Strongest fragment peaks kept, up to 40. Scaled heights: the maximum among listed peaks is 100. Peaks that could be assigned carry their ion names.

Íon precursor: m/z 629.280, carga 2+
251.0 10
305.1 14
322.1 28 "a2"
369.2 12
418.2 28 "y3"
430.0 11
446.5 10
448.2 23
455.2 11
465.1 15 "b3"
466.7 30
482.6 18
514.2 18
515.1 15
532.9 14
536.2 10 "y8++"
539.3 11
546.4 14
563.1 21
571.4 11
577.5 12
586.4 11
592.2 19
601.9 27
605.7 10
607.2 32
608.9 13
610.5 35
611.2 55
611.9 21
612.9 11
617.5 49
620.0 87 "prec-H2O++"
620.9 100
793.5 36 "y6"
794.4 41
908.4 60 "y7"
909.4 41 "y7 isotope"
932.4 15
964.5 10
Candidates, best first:
1) WYDYPDKDR, 99%
Modifications: none; Chemical formula: C58H76N14O18; Theoretical neutral mass: 1256.5462 Da; Intensity explained: 30%

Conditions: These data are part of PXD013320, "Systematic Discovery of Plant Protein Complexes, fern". The sample was sourced from Ceratopteris richardii. Conditions of this sample: run type: fraction series; material: frond extract; extract: native extract, size exclusion chromatography. Protein cleavage by trypsin. The measurements were made on Orbitrap Fusion. The fragment scans are low resolution (about ±0.5 m/z).